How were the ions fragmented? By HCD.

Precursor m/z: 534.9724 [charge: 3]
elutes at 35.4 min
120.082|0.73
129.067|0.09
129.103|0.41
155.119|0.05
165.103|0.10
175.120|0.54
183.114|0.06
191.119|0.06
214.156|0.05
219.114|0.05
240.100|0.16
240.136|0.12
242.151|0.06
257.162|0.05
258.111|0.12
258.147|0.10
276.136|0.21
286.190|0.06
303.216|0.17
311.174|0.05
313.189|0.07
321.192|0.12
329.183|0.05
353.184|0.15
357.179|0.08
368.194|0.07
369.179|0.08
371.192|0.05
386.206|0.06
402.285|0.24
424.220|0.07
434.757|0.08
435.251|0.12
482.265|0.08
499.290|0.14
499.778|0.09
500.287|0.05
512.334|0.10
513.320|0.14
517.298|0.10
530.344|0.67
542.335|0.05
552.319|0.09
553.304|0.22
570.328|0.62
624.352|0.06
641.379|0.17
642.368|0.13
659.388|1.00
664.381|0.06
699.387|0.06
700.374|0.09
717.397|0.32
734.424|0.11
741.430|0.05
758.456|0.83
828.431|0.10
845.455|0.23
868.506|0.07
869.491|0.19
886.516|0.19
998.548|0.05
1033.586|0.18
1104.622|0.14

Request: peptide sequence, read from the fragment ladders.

Charge 3+ and m/z 534.9724 put the neutral mass of the precursor at 1601.895 Da.

y series | from C-terminus | start H2O + H+ (19.018):
y1 175.120: +156.102 = R
y2 303.216: +128.096 = K
y3 402.285: +99.069 = V
y4 530.344: +128.059 = Q
y5 659.388: +129.044 = E
y6 758.456: +99.068 = V
y7 886.516: +128.060 = Q
y8 1033.586: +147.070 = F
y9 1104.622: +71.036 = A
The whole peptide (MH+) lies 498.28 above the last y ion, matching residues not identified by this step

b ions, from the N-terminus, starting at a proton (1.007):
b2 258.147: +257.140 = tentatively E + K, or R + T, order unknown
b3 386.206: +128.059 = Q
b4 499.290: +113.084 = L/I
b5 570.328: +71.038 = A
b6 717.397: +147.069 = F
b7 845.455: +128.058 = Q

What the steps support is <gap 257.140>QLAFQVEQVKR; they leave the rest open. I and L are not distinguished.

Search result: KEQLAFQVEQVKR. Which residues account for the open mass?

The gap of 257.140 is KE, calculated 257.138.
Its calculated mass is 1601.889 Da, and the precursor gives 1601.895.

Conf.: almost certain, 99%
Explained peaks:
659.388: y5
758.456: y6
120.082: imm(F)
530.344: y4
570.328: b5
175.120: y1
717.397: b6
402.285: y3
845.455: b7
553.304: b5-NH3
276.136: internal FQ
886.516: y7
869.491: y7-NH3
1033.586: y8
641.379: y5-H2O
303.216: y2
240.100: internal EQ-H2O
353.184: internal EQL-H2O
513.320: y4-NH3
499.290: b4
1104.622: y9
240.136: b2-H2O
321.192: y5-H2O(2+)
258.111: internal EQ
435.251: y7-NH3(2+)
828.431: b7-NH3
258.147: b2
512.334: y4-H2O
517.298: y8(2+)
700.374: b6-NH3
552.319: b5-H2O
434.757: y7-H2O(2+)
482.265: b4-NH3
369.179: b3-NH3
357.179: internal QVE
368.194: b3-H2O
313.189: internal QLA
868.506: y7-H2O
386.206: b3
286.190: y2-NH3
191.119: internal AF-CO
699.387: b6-H2O
242.151: internal QL
664.381: y11-H2O(2+)
371.192: internal EQL
219.114: internal AF
214.156: internal QL-CO
741.430: y6-NH3
542.335: a5
257.162: y4-NH3(2+)